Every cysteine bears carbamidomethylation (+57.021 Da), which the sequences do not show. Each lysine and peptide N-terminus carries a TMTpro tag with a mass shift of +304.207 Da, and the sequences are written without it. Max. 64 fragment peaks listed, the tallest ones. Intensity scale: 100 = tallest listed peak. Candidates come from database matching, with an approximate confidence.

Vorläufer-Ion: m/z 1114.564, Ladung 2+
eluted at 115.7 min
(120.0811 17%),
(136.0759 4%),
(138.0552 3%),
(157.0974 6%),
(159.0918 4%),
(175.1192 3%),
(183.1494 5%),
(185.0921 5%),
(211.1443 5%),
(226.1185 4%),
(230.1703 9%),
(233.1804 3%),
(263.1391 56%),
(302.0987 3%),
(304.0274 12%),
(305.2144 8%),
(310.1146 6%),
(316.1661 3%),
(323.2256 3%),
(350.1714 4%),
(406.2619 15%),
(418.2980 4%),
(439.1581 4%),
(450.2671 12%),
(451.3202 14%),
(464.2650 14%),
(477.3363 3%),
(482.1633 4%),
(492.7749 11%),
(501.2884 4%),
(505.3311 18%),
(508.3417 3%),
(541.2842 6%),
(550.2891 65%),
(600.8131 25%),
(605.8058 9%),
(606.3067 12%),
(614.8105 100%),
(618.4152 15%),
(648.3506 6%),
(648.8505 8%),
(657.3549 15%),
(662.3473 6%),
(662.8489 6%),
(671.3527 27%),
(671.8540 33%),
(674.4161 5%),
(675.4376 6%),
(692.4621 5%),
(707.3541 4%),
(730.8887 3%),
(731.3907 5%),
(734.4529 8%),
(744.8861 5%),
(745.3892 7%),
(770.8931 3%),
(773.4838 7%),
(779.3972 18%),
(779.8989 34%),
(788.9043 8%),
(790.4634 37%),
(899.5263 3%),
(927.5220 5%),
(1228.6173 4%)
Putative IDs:
- TVIGDHGDELFSVFGSPF: 0.50
- TVIGDHGDEIFSVFGSPF: 0.50
The sequence fits with Ile and with Leu.
Observed mass: 2227.113 Da
Peak labels (best match): imm F = 120.0811; int. SP-CO = 157.0974; int. SP = 185.0921; y2 = 263.1391; int. GDE = 302.0987; cleaved tag = 305.2144; int. GDH = 310.1146; y3 = 350.1714; b1 = 406.2619; int. HGDE = 439.1581; a2 = 477.3363; b2 = 505.3311; b9-H2O^2 = 605.8058; b9-H2O^2 M+1 = 606.3067; b9^2 = 614.8105; b3 = 618.4152; b10-H2O^2 = 662.3473; b10-H2O^2 M+1 = 662.8489; b10^2 = 671.3527; b10^2 M+1 = 671.8540; b4 = 675.4376; b11^2 = 744.8861; b11^2 M+1 = 745.3892; b12-H2O^2 = 779.3972; b5 = 790.4634; a6 = 899.5263; b6 = 927.5220; b9 = 1228.6173

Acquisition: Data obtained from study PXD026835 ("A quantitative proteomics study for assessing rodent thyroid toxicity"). The biological source of the sample is Rattus norvegicus. Recorded for this sample: strain: Wistar (RjHan:WI), male; material: liver; fraction: 2. Proteolytic enzyme: trypsin. For these measurements the instrument was Q Exactive HF and fragmentation was done by HCD.